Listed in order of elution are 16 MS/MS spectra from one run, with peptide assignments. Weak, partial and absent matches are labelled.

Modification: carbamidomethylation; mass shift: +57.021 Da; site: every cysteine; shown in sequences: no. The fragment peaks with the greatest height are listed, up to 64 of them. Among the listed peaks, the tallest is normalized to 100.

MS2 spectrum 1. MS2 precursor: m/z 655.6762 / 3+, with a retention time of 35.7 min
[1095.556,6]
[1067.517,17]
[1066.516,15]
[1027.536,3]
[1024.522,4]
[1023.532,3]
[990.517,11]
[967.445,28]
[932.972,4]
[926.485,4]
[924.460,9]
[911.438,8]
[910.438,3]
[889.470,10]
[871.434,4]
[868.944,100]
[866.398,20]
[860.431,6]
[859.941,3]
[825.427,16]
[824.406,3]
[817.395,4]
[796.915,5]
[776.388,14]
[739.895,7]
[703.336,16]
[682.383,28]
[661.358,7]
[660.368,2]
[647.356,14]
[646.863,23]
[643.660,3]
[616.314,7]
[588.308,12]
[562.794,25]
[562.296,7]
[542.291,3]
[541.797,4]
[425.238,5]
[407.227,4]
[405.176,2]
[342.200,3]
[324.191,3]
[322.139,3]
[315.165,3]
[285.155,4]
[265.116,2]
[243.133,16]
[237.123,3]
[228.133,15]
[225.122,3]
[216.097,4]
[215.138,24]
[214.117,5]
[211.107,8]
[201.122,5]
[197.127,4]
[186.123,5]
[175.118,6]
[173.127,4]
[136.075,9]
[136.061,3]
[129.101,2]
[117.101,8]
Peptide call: VQSGNDAPIRPGNCLPLR selected as M+1 [0.99]
Chemical formula: C82H138N28O26S | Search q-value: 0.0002
Identified fragments: y1 (175.118), y8 (926.485), y9++ (541.797), y11++ (646.863), y12++ (682.383), y13++ (739.895), y14++ (796.915), y15++ (825.427), y16++ (868.944), y17++ (932.972), b2 (228.133), b3 (315.165), y16-H2O++ (859.941), y16-NH3++ (860.431), y17-NH3++ (924.460), b2-NH3 (211.107)

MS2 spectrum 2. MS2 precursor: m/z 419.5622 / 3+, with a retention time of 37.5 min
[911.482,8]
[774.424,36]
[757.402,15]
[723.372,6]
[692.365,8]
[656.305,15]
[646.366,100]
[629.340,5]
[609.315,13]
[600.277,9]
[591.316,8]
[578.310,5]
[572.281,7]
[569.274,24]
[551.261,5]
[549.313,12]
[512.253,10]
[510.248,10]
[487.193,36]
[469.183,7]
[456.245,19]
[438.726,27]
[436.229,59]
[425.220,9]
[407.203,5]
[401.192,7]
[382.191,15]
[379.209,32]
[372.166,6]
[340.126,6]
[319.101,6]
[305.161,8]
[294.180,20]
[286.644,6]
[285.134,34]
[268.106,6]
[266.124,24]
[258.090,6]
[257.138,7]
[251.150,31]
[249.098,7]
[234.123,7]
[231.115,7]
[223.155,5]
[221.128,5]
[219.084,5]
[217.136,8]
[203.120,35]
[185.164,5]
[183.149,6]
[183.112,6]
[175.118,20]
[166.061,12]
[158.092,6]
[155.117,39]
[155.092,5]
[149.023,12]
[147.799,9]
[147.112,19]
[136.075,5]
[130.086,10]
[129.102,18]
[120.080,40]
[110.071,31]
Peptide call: VMIHQPLGGFR selected as M+2 [0.90]
Chemical formula: C57H91N17O13S | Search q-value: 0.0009
Identified fragments: y1 (175.118), y3 (379.209), y4 (436.229), y5 (549.313), y6 (646.366), y7 (774.424), y8 (911.482), y8++ (456.245), y10++ (578.310), b2 (231.115), b5 (609.315), b5++ (305.161), y1-NH3 (158.092), y6-NH3 (629.340), y7-NH3 (757.402), a2 (203.120), int(IH-CO) (223.155), int(IH) (251.150), int(HQ) (266.124), int(MIH) (382.191), int(MIHQ) (510.248), H immonium (110.071), F immonium (120.080)

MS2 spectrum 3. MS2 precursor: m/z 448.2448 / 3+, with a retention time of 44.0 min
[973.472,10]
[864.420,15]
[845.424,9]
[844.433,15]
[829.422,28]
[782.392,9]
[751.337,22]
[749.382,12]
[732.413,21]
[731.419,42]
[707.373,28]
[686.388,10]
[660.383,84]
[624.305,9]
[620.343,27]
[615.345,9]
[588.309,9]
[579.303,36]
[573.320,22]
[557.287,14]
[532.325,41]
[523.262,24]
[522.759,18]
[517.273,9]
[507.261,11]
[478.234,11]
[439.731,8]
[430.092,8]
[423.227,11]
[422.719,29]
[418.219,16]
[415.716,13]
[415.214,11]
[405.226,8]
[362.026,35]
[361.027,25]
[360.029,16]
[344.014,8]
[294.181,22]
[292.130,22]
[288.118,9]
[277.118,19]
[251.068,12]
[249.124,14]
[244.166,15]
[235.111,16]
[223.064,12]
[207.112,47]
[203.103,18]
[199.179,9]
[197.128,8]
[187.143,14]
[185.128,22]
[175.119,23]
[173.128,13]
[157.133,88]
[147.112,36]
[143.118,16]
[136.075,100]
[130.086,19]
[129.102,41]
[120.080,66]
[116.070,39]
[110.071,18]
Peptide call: ALLAEHGNELFK selected as M+1 [0.99]
Chemical formula: C61H96N16O18 | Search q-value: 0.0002
Identified fragments: y1 (147.112), y2 (294.181), y6 (707.373), y7 (844.433), y7++ (422.719), y8 (973.472), y9++ (522.759), y10++ (579.303), b2 (185.128), y1-H2O (129.102), y1-NH3 (130.086), y8-H2O++ (478.234), a2 (157.133), H immonium (110.071), F immonium (120.080), y9++ 13C (523.262)

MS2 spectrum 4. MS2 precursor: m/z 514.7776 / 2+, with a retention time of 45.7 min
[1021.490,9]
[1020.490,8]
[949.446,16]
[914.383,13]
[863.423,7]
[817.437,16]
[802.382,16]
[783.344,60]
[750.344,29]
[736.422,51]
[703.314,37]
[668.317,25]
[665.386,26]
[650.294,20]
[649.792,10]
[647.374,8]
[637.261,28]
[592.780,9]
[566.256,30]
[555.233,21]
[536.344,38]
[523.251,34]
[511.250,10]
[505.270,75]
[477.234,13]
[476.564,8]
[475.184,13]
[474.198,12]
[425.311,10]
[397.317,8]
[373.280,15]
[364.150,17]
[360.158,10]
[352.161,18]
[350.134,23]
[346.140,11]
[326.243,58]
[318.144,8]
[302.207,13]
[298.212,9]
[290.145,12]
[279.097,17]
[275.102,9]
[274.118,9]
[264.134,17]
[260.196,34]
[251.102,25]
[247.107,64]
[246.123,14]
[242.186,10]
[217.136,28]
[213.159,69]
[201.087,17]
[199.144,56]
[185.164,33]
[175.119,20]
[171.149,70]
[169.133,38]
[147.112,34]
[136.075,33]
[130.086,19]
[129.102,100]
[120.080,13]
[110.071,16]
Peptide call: QYAEYLLK selected as M+1 [0.99]
Chemical formula: C49H74N10O14 | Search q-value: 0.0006
Identified fragments: y1 (147.112), y2 (260.196), y3 (373.280), y4 (536.344), y5 (665.386), y6 (736.422), y1-H2O (129.102), y1-NH3 (130.086), y2-H2O (242.186), y5-H2O (647.374), b2-H2O (274.118), b2-NH3 (275.102), b3-NH3 (346.140), b4-H2O (474.198), b4-NH3 (475.184), b5-H2O (637.261), b6-H2O (750.344), b7-H2O (863.423), a2 (264.134), parent-H2O++ (505.270), int(YAE) (364.150), int(AEYL) (477.234), Y immonium (136.075)

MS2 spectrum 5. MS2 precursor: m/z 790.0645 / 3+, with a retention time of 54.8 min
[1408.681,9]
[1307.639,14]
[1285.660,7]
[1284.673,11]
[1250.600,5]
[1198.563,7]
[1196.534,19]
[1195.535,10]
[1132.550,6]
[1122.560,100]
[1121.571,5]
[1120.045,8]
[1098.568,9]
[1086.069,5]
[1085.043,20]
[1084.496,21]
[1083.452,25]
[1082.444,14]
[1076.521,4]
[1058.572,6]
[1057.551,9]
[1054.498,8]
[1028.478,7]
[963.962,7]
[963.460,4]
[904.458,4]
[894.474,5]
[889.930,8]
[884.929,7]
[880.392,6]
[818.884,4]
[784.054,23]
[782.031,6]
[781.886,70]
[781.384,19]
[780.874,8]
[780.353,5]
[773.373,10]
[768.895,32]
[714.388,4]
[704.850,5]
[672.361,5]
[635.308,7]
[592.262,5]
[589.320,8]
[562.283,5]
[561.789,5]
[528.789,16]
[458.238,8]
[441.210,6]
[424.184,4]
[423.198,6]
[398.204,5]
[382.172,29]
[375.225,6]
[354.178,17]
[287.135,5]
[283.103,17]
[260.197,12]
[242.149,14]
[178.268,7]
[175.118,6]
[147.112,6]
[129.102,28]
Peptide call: KALESAIANAEHNNSLDVDDLK selected as M+1 [0.90]
Chemical formula: C99H163N29O38 | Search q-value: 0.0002
Identified fragments: y1 (147.112), y2 (260.197), y3 (375.225), y5 (589.320), y8 (904.458), y10 (1132.550), y11++ (635.308), y18++ (963.460), y21++ (1120.045), b11 (1098.568), b17++ (889.930), b20++ (1054.498), y1-H2O (129.102), y15-H2O++ (818.884), parent-NH3+++ (784.054), y18++ 13C (963.962)

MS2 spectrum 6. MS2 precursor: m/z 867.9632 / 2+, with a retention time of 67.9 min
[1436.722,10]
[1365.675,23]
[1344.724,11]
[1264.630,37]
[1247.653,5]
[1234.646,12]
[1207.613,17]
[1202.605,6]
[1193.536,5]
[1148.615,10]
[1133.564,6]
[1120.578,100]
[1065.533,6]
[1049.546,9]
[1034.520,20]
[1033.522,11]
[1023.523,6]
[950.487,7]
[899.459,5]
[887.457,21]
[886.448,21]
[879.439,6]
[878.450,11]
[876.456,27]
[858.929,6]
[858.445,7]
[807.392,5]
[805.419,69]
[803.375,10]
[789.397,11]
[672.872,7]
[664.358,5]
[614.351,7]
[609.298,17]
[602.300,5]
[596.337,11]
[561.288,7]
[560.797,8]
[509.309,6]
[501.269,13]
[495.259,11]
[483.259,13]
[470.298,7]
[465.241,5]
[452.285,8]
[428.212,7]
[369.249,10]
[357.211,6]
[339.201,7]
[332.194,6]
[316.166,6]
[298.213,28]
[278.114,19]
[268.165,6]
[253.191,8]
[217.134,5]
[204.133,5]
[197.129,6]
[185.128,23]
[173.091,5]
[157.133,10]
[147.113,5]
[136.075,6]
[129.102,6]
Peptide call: ALIATGSPFAPVNYQGK selected as M+1 [0.99]
Chemical formula: C80H124N20O23 | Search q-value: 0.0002
Identified fragments: y1 (147.113), y2 (204.133), y3 (332.194), y4 (495.259), y5 (609.298), y7 (805.419), y8 (876.456), y9 (1023.523), y10 (1120.578), y10++ (560.797), y11 (1207.613), y12 (1264.630), y13 (1365.675), y14 (1436.722), b2 (185.128), b3 (298.213), b4 (369.249), b5 (470.298), b7 (614.351), y1-H2O (129.102), b5-H2O (452.285), b6-H2O (509.309), b7-H2O (596.337), a2 (157.133), int(AT) (173.091), int(PV) (197.129), int(APV) (268.165), int(NY) (278.114), int(PFA) (316.166), Y immonium (136.075)

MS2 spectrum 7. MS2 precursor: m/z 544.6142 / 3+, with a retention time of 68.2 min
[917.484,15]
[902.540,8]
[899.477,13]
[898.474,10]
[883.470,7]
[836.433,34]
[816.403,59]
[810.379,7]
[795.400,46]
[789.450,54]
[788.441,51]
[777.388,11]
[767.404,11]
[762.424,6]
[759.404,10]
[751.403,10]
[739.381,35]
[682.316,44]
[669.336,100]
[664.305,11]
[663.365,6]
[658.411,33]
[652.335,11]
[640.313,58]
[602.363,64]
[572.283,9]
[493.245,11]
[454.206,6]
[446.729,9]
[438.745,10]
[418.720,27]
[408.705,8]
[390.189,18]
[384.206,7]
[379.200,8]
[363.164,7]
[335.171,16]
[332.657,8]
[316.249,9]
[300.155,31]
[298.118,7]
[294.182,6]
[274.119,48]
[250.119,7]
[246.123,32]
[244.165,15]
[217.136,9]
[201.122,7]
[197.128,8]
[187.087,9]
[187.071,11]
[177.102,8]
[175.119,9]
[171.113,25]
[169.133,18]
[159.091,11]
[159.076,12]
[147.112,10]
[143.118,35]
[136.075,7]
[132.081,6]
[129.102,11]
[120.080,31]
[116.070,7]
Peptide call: GGTTHLDLPVFNTMK selected as M+1 [0.99]
Chemical formula: C72H115N19O22S | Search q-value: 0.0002
Identified fragments: y1 (147.112), y3 (379.200), y4 (493.245), y5 (640.313), y6 (739.381), y7 (836.433), y7++ (418.720), b5 (454.206), b7 (682.316), b8 (795.400), b9++ (446.729), y1-H2O (129.102), b7-H2O (664.305), b7-H2O++ (332.657), b8-H2O (777.388), a8 (767.404), int(FNT) (363.164), F immonium (120.080)

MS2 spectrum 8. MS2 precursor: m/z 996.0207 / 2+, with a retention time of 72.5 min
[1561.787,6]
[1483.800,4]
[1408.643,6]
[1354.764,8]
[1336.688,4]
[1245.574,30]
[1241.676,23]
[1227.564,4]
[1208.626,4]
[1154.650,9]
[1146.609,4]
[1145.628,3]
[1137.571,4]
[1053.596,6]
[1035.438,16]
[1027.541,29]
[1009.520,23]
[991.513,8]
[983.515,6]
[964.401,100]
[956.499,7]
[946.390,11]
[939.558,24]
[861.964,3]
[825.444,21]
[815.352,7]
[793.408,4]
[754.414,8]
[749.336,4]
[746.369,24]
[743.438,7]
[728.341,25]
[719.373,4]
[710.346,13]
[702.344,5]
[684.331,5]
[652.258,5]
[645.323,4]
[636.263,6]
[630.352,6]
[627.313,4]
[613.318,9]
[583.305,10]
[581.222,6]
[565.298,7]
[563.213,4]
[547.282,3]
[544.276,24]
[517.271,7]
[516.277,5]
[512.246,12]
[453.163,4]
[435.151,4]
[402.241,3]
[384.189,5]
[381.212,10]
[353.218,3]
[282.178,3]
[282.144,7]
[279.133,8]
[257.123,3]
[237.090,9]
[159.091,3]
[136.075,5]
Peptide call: SYKQDLSDNPVLLDQVR selected as M+1 [0.85]
Chemical formula: C86H140N24O30 | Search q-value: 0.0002
Identified fragments: y3 (402.241), y4 (517.271), y5 (630.352), y6 (743.438), y8 (939.558), y9 (1053.596), y15-NH3++ (861.964), Y immonium (136.075)

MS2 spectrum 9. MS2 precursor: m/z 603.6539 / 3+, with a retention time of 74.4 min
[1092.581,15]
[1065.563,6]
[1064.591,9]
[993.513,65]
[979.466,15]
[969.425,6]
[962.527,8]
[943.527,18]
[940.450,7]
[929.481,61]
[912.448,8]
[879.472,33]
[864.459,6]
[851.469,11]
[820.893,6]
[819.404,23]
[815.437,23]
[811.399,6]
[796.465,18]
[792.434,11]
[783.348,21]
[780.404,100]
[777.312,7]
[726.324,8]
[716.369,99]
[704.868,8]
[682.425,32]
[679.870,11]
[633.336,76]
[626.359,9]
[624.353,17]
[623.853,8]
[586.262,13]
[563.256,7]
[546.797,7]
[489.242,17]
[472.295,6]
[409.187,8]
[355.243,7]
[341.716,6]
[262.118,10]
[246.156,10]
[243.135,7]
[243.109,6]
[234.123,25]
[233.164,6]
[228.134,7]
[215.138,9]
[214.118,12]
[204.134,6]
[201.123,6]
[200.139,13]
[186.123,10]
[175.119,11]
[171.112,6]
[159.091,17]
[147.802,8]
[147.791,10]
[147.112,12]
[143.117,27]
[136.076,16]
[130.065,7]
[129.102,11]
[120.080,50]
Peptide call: RVVYDFVNVINNEAR selected as M+1 [0.99]
Chemical formula: C80H126N24O24 | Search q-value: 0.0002
Identified fragments: y1 (175.119), y2 (246.156), y4 (489.242), y6 (716.369), y7 (815.437), y8 (929.481), b3 (355.243), b5 (633.336), b6 (780.404), b7 (879.472), b8 (993.513), b9 (1092.581), b9++ (546.797), y5-NH3 (586.262), y8-NH3 (912.448), b2-NH3++ (120.080), a9 (1064.591), int(VN-CO) (186.123), int(IN-CO) (200.139), int(VN) (214.118), int(IN) (228.134), Y immonium (136.076)

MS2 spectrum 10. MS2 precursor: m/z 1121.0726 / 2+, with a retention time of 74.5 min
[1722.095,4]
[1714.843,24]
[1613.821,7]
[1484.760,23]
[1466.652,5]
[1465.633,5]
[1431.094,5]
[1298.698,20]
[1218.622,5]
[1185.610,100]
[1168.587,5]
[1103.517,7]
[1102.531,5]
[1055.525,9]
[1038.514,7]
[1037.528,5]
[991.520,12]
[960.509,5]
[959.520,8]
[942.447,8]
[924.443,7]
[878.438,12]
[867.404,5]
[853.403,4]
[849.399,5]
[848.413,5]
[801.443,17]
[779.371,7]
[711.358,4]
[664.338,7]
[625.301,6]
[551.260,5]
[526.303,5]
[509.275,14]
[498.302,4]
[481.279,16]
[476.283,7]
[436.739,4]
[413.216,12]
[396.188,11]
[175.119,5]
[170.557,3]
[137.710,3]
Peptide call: GAGNIITEGEIPEGTPEVTISR selected as M+1 [0.90]
Chemical formula: C95H158N26O36 | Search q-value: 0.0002
Identified fragments: y1 (175.119), y4 (476.283), y7 (801.443), y9 (959.520), y11 (1185.610), y12 (1298.698), y14 (1484.760), y15 (1613.821), y16 (1714.843), b5 (413.216), b6 (526.303), b10 (942.447), b11 (1055.525), y11-NH3 (1168.587), y16-NH3++ (849.399), b5-NH3 (396.188), b6-NH3 (509.275), b10-H2O (924.443), b11-H2O (1037.528), b11-NH3 (1038.514), a6 (498.302)

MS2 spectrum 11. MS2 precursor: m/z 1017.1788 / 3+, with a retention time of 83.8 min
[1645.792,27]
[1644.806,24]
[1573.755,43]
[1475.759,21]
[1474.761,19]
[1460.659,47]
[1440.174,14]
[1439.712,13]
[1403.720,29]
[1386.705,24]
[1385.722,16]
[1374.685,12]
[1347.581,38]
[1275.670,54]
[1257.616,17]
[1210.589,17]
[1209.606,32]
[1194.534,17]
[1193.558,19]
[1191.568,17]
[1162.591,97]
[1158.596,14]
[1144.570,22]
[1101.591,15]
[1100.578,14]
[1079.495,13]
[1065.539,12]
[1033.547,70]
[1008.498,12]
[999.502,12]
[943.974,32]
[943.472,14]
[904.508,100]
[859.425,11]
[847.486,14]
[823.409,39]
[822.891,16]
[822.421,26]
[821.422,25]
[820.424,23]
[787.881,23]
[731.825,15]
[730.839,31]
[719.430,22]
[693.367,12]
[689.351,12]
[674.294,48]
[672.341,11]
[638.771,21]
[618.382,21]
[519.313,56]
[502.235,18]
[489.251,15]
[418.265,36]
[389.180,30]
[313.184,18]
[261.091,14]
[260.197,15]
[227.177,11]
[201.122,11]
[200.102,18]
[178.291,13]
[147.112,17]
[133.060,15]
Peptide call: AVMEAESSADREALLAQLEEGQTVTGTIK selected as M+2 [0.98]
Chemical formula: C127H215N35O49S | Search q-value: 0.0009
Identified fragments: y1 (147.112), y2 (260.197), y4 (418.265), y5 (519.313), y6 (618.382), y7 (719.430), y8 (847.486), y9 (904.508), y10 (1033.547), y11 (1162.591), y12 (1275.670), y13 (1403.720), y14 (1474.761), b5 (502.235), b12++ (638.771), b13 (1347.581), b13++ (674.294), b14 (1460.659), b14++ (730.839), b15 (1573.755), b16 (1644.806), b16++ (822.891), b18++ (943.472), y4-NH3++ (201.122), y11-H2O (1144.570), y13-H2O (1385.722), y13-NH3 (1386.705), y13-H2O++ (693.367), int(AQ) (200.102), int(ME) (261.091), int(LAQ) (313.184), b18++ 13C (943.974), y14 13C (1475.759)

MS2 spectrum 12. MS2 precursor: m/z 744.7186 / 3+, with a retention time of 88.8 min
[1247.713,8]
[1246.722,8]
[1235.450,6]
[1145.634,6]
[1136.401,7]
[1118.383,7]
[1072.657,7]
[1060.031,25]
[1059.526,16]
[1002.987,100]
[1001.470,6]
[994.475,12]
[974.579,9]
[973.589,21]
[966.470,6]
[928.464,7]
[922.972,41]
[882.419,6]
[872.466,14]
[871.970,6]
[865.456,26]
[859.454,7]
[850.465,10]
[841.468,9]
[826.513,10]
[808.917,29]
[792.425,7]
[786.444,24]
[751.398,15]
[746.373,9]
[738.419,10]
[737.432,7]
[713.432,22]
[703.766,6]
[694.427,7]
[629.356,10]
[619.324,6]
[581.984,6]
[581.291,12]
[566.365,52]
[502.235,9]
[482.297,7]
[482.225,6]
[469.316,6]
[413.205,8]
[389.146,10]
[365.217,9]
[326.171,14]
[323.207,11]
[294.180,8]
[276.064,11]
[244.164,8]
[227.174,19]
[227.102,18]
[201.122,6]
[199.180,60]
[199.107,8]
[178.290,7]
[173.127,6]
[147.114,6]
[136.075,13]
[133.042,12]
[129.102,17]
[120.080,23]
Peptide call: ILCDIDEVIRPDANLEAFK selected as M+1 [0.99]
Chemical formula: C98H159N25O32S | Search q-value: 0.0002
Identified fragments: y1 (147.114), y2 (294.180), y3 (365.217), y7 (792.425), y13++ (751.398), y14++ (808.917), y15++ (865.456), y16++ (922.972), y17++ (1002.987), y18++ (1059.526), b2 (227.174), b4 (502.235), y1-H2O (129.102), y17-NH3++ (994.475), a2 (199.180), int(CD) (276.064), int(LCD) (389.146), F immonium (120.080), C(cam) immonium (133.042), y18++ 13C (1060.031)

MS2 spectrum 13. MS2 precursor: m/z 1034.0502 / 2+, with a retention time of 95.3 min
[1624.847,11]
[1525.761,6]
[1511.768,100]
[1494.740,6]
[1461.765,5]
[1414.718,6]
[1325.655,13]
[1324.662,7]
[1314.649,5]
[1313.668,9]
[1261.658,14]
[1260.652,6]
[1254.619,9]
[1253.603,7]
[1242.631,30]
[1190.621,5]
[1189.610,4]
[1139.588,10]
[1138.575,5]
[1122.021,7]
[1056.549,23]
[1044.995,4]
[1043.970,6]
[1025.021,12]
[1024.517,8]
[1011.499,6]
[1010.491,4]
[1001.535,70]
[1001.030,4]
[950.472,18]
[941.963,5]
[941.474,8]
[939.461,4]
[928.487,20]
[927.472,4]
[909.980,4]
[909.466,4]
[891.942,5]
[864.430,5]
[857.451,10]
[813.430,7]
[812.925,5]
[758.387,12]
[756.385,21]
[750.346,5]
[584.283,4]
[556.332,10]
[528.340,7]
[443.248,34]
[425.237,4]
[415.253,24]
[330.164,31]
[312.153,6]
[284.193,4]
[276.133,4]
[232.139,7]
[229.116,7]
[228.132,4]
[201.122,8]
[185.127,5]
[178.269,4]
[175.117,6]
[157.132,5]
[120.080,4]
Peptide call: ALVQESIADKFLEM[+15.9949]AVER selected as M+2 [0.45]; or ALVQ[+0.9840]ESIADKFLEM[+15.9949]AVER selected as M+1 [0.25]; or LSELERPHKVSHGHERR [0.10]
Identified fragments (top candidate): y1 (175.117), y6 (750.346), y8 (1010.491), y9 (1138.575), y10 (1253.603), y11 (1324.662), b2 (185.127), b3 (284.193), b9 (927.472), y10-CH4SO (1189.610), y11-CH4SO (1260.652), b9-H2O (909.466), a2 (157.132), parent-CH4SO++ (1001.030), parent-NH3++ (1024.517), F immonium (120.080), parent-CH4SO++ 13C (1001.535), y8 13C (1011.499), parent-NH3++ 13C (1025.021), y9 13C (1139.588), y10-CH4SO 13C (1190.621), y11-CH4SO 13C (1261.658), y11 13C (1325.655)

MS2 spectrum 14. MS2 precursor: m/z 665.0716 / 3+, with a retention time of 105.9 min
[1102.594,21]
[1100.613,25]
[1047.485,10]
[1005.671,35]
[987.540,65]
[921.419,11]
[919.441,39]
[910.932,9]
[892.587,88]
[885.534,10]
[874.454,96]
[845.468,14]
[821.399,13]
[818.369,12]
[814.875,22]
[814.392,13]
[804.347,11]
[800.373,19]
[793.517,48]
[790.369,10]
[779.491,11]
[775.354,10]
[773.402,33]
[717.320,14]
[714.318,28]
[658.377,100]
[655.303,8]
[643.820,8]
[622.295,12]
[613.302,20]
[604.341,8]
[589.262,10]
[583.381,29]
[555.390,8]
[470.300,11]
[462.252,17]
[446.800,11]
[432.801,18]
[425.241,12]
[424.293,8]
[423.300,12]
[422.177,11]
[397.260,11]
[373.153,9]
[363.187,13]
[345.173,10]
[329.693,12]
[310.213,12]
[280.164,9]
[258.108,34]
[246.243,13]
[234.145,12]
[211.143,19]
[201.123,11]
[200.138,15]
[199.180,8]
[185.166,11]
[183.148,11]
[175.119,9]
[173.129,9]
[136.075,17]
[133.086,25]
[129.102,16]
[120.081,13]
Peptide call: LKDLIPIVILTDPVVESK selected as M+1 [0.99]
Chemical formula: C93H162N20O27 | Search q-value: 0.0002
Identified fragments: y2 (234.145), y3 (363.187), y4 (462.252), y6 (658.377), y6++ (329.693), y7 (773.402), y8 (874.454), y9 (987.540), y10 (1100.613), b4 (470.300), b5 (583.381), b7 (793.517), b7++ (397.260), b8 (892.587), b8++ (446.800), b9 (1005.671), y1-H2O (129.102), y3-H2O (345.173), a5 (555.390), int(IP-CO) (183.148), int(IP) (211.143), int(PIV) (310.213), int(PVVE) (425.241)

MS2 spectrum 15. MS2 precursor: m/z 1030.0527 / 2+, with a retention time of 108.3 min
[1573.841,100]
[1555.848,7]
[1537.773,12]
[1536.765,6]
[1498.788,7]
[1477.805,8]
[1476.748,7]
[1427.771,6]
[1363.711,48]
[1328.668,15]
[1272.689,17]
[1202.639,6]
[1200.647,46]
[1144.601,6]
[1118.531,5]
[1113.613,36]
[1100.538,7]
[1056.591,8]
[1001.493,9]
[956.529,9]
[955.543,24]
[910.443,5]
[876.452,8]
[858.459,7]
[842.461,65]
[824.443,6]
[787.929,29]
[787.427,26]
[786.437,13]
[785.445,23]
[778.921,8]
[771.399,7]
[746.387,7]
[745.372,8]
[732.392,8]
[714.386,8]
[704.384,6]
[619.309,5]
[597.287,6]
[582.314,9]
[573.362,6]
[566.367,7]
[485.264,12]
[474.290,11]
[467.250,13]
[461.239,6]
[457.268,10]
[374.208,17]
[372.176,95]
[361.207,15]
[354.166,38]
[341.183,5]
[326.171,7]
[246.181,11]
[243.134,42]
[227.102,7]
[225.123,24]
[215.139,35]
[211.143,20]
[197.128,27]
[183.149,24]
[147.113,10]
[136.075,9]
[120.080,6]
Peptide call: EIELPIYSGTLGPDVIDVK selected as M+1 [0.99]
Chemical formula: C94H152N20O31 | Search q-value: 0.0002
Identified fragments: y1 (147.113), y2 (246.181), y3 (361.207), y4 (474.290), y5 (573.362), y7 (785.445), y8 (842.461), y9 (955.543), y10 (1056.591), y11 (1113.613), y12 (1200.647), y13 (1363.711), y15 (1573.841), y15++ (787.427), b2 (243.134), b3 (372.176), b4 (485.264), b5 (582.314), b7 (858.459), y4-NH3 (457.268), y8-H2O (824.443), y15-H2O (1555.848), y15-NH3++ (778.921), b2-H2O (225.123), b3-H2O (354.166), b4-H2O (467.250), a2 (215.139), int(LP-CO) (183.149), int(LP) (211.143), int(PIY) (374.208), int(PIYS) (461.239), int(PIYSGT) (619.309), Y immonium (136.075), y15++ 13C (787.929)

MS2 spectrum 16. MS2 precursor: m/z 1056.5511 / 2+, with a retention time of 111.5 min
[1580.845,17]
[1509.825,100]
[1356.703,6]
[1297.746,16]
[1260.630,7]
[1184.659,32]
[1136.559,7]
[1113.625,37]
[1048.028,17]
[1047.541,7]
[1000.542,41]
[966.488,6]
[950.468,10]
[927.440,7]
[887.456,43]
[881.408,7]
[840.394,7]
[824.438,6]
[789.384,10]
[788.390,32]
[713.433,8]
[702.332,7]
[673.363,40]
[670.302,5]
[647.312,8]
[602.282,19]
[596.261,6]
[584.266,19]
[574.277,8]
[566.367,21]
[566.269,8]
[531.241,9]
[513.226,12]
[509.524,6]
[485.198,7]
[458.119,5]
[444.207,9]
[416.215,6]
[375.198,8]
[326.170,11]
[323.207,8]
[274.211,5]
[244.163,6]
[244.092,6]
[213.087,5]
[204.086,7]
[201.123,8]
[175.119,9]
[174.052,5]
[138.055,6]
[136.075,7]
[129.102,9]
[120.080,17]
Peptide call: VGTTGDAPDLALLVDGLQAER selected as M+1 [0.99]
Chemical formula: C90H151N25O33 | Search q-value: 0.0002
Identified fragments: y1 (175.119), y3 (375.198), y6 (673.363), y7 (788.390), y8 (887.456), y9 (1000.542), y10 (1113.625), y11 (1184.659), y12 (1297.746), y14 (1509.825), b5 (416.215), b6 (531.241), b7 (602.282), b10 (927.440), b6-H2O (513.226), b7-H2O (584.266), a2 (129.102), parent-NH3++ (1047.541), int(PD) (213.087), int(GDA) (244.092), int(PDL) (326.170)

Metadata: Digestion enzyme: trypsin. Instrument used: LTQ Orbitrap. Fragmentation used: HCD.